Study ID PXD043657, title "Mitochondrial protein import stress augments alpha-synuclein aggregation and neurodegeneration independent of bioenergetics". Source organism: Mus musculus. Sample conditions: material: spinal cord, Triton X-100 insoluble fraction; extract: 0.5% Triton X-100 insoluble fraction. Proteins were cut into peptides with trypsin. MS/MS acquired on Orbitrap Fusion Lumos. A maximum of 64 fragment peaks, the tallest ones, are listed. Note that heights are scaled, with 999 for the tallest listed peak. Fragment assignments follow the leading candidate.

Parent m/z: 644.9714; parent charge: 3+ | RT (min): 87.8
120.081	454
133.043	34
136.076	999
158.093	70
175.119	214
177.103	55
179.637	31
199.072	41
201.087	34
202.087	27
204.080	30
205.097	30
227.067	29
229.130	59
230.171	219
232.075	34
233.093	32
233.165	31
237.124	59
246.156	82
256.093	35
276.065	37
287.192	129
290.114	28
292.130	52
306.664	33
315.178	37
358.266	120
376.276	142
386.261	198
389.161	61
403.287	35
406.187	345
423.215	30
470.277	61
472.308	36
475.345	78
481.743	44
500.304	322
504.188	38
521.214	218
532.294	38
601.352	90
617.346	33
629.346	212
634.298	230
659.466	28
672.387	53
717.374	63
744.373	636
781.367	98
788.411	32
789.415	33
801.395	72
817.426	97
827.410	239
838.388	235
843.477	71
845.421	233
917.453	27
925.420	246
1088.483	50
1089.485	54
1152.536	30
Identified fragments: y1 +R = 175.119, y2 +A = 246.156, y3 +C(+57.02) = 406.187, y4 +D = 521.214, y5 +L = 634.298, y6 +F = 781.367, y7 +G = 838.388, y8 +S = 925.420, y9 +Y = 1088.483, b1 +(+229.16)-G = 287.192, b2 +V = 386.261, b3 +N = 500.304, b4 +E = 629.346, b5 +D = 744.373, b6 +T = 845.421, b9 +YSG = 1152.536, y1-NH3 = 158.093, y2-NH3 = 229.130, y3-NH3 = 389.161, y4-NH3 = 504.188, b6-H2O = 827.410, a2 = 358.266, a3 = 472.308, a4 = 601.352, a6 = 817.426, int(GF-CO) = 177.103, int(C(+57.02)A-CO) = 204.080, int(GF) = 205.097, int(C(+57.02)A) = 232.075, int(DC(+57.02)) = 276.065, int(SGF) = 292.130, F immonium = 120.081, C(cam) immonium = 133.043, Y immonium = 136.076, intact tag = 230.171, y9+i = 1089.485
Proposed sequence: (+229.16)-GVNEDTYSGFLDC(+57.02)AR [99%]
Mods: a TMT 6/10/11-plex tag on the N-terminus and carbamidomethylation on C13
Molecular formula: C79[13C]4H126N21[15N]O29S
Error: +1.9 ppm
Backbone bonds with an ion: 14 of 14
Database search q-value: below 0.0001
Organism: Mus musculus
Order taken from the database: none